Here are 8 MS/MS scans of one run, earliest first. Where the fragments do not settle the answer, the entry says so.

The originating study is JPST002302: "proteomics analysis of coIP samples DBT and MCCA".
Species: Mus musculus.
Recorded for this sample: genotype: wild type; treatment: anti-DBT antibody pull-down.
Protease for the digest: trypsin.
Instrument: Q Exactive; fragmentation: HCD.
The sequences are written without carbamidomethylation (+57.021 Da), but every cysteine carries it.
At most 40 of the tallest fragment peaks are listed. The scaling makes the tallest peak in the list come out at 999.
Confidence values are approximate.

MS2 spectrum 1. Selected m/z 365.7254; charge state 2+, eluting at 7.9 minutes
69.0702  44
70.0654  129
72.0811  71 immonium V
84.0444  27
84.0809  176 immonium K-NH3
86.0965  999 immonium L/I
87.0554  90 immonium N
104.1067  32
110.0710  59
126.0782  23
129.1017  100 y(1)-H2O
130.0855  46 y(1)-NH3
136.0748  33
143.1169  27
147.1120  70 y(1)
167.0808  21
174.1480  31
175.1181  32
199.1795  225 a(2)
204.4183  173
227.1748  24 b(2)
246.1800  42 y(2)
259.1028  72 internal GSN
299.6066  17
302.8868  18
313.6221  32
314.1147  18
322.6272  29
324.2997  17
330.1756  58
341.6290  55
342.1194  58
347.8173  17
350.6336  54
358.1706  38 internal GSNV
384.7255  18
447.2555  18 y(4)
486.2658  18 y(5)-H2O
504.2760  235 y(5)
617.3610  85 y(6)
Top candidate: IIGSNVK, probability 85%
Calculated mass: 729.4385 Da
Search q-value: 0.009

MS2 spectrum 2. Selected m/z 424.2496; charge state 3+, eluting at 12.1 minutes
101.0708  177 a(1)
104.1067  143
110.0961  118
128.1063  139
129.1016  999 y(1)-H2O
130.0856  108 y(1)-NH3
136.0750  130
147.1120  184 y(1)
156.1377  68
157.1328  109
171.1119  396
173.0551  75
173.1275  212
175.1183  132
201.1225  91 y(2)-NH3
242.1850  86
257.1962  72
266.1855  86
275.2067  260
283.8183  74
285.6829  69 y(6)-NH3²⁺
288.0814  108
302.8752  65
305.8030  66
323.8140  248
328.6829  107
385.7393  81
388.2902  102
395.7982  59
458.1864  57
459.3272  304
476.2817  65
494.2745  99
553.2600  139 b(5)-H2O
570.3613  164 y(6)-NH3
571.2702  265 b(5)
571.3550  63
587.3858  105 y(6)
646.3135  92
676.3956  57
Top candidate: QVVEDLLKAGAK, probability 90%
Calculated mass: 1269.7293 Da
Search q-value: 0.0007

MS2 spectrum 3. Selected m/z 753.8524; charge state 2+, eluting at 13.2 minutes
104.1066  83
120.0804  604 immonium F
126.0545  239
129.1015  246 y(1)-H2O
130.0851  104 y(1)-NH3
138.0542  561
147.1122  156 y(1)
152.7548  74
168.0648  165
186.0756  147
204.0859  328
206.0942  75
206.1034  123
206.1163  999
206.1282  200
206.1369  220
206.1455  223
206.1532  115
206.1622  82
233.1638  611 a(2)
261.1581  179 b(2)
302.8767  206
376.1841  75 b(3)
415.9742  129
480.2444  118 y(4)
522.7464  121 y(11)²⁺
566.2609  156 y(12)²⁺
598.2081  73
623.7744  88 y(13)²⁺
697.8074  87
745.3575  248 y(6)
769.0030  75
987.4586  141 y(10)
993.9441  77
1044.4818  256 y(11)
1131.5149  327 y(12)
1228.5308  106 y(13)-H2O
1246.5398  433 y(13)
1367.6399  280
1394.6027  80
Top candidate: IFDSGGGGAHQFGEK, probability 99%
Calculated mass: 1505.6899 Da
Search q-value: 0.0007

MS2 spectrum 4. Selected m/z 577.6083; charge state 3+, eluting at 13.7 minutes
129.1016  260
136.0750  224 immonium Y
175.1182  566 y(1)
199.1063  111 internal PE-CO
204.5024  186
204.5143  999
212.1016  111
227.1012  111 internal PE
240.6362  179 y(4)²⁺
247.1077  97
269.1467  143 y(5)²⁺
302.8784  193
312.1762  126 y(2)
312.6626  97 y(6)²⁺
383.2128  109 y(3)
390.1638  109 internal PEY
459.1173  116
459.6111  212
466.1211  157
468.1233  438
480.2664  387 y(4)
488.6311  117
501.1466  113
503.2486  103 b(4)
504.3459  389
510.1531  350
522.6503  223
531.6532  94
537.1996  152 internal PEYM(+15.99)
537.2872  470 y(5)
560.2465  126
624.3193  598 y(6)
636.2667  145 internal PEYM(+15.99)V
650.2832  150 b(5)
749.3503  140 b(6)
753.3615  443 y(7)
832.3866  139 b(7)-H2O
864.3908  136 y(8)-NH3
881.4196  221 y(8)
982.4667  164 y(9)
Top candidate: LPEYM(+15.99)VTQESGPAHR, probability 99%
Calculated mass: 1729.8094 Da
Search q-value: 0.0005

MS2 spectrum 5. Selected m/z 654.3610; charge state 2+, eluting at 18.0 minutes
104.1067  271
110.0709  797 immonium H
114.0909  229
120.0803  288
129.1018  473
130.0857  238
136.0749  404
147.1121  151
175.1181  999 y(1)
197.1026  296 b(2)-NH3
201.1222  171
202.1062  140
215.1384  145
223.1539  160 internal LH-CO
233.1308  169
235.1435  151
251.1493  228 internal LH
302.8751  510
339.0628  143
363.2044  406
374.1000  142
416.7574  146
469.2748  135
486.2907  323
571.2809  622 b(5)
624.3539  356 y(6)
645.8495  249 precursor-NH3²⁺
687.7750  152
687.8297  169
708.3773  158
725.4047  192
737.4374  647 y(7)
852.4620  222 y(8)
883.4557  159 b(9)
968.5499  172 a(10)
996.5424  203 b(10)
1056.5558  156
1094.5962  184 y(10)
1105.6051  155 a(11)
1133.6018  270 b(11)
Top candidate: GRLEDLGAALHR, probability 99%
Calculated mass: 1306.7106 Da
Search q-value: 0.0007

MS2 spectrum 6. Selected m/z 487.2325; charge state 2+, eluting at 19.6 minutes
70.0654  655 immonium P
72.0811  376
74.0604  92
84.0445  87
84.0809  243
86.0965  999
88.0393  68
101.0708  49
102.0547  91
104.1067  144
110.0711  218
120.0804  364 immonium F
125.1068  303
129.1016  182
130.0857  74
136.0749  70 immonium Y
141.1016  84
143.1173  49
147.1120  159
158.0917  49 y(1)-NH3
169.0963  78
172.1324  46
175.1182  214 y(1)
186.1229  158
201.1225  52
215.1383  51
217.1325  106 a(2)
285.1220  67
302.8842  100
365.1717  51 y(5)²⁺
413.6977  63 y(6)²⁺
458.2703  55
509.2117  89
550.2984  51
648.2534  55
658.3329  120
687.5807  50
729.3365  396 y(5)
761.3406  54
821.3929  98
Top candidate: FPPYYMR, probability 35%

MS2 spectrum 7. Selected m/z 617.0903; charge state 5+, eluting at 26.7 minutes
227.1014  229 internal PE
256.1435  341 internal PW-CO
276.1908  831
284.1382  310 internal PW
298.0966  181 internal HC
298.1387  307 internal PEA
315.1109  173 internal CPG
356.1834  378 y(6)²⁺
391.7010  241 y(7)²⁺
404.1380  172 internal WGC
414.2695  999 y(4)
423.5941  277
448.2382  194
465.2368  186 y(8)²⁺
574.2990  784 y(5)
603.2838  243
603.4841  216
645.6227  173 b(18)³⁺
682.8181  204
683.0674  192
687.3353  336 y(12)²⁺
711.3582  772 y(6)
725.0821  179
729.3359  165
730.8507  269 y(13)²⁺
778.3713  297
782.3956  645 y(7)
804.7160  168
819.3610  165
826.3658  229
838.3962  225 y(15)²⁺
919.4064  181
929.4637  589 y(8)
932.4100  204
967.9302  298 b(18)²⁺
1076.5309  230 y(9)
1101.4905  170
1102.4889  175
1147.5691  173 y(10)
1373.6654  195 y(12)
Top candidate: APWGCVGHGALYHSQSPEAFFAHCPGIK, probability 90%
Calculated mass: 3080.4174 Da
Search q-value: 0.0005

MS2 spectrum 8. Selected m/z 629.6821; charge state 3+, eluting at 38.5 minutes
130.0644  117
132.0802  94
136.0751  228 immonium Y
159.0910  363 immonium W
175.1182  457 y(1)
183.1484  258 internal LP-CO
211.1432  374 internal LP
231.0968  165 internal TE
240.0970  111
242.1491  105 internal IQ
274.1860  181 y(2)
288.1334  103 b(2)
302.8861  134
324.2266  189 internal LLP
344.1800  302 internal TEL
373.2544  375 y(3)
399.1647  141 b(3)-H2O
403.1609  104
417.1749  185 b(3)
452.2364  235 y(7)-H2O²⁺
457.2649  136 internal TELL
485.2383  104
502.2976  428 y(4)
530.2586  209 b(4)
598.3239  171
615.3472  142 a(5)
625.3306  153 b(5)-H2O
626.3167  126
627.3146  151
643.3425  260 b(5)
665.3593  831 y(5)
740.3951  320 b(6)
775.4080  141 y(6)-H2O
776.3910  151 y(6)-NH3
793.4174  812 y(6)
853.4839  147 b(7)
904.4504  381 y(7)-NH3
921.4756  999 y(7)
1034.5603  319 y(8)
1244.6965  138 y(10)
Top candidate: WTELLPLIQQYEVVR, probability 99%
Calculated mass: 1886.0302 Da
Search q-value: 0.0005